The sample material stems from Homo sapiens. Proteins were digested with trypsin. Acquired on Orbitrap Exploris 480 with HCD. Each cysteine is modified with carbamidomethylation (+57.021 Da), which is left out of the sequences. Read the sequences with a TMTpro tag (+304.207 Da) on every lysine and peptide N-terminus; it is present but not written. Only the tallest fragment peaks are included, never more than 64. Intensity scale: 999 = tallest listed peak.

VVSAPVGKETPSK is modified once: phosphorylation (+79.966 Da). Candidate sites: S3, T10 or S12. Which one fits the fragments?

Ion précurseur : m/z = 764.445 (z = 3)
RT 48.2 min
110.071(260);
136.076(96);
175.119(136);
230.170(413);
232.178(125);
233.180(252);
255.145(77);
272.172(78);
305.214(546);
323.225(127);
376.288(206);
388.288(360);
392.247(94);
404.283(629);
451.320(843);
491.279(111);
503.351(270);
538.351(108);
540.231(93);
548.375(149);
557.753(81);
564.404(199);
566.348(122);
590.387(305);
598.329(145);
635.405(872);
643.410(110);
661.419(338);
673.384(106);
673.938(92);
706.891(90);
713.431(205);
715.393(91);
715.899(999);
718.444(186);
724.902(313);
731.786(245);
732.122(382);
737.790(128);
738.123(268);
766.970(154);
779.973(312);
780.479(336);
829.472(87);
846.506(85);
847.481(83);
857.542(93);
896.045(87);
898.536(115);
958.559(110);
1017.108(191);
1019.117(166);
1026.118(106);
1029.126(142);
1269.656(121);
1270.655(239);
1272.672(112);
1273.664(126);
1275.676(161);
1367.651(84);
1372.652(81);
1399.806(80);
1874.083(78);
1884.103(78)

Site: T10. Peptide: VVSAPVGKET[+79.9663]PSK. Fits T10, not S12: y2 at 538.351 and y3 at 635.405. A fit to b3 at 590.387, b4 at 661.419 and b6 at 857.542 is obtained with T10 and not with S3.

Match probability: 0.99
Fragment matches: {"305.214": "intact tag", "376.288": "a1", "404.283": "b1", "451.320": "y1", "503.351": "b2", "538.351": "y2", "590.387": "b3", "635.405": "y3", "643.410": "b4-H2O", "661.419": "b4", "673.938": "b8 2+", "718.444": "y4-H3PO4", "731.786": "p-H3PO4 3+", "732.122": "p-H3PO4 3+ isotope", "766.970": "y9-H3PO4 2+", "779.973": "b10-H3PO4 2+", "780.479": "b10-H3PO4 2+ isotope", "847.481": "y5-H3PO4", "857.542": "b6"}